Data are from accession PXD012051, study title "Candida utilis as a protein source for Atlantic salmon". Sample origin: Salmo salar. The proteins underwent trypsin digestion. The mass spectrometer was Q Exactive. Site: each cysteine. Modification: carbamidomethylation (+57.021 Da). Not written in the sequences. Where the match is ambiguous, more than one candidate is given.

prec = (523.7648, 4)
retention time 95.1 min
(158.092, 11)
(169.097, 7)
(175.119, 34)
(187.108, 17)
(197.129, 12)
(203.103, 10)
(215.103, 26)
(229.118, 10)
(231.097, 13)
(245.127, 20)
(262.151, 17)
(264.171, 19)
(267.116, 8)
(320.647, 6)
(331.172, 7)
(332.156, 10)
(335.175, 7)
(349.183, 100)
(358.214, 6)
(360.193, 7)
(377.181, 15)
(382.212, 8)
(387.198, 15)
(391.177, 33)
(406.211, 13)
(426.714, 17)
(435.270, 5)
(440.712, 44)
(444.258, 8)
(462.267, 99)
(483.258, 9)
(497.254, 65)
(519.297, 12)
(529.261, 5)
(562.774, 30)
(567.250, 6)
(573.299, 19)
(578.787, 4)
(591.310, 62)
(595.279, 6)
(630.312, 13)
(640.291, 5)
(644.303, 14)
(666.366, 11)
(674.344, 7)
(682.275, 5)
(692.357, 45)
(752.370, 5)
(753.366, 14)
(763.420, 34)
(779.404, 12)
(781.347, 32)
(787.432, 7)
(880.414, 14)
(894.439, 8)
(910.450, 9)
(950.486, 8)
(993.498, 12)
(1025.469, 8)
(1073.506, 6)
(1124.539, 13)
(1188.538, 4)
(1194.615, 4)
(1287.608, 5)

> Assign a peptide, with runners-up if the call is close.
VDAKDDHVLMYLTELSSR, 0.99

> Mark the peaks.
349.18 y3; 462.27 y4; 497.25 b9++; 591.31 y5; 692.36 y6; 440.71 b8++; 175.12 y1; 391.18 b7++; 781.35 b7; 562.77 b10++; 215.10 b2; 245.13 y2-NH3; 573.30 y5-H2O; 262.15 y2; 187.11 a2; 644.30 b11++; 880.41 b8; 231.10 internal TE; 1124.54 b10; 993.50 b9; 158.09 y1-NH3; 332.16 y3-NH3; 203.10 internal TE-CO; 444.26 y4-H2O; 950.49 y8-H2O; 787.43 y7-H2O; 331.17 y3-H2O; 674.34 y6-H2O; 529.26 b5; 1287.61 b11; 1194.62 y10-H2O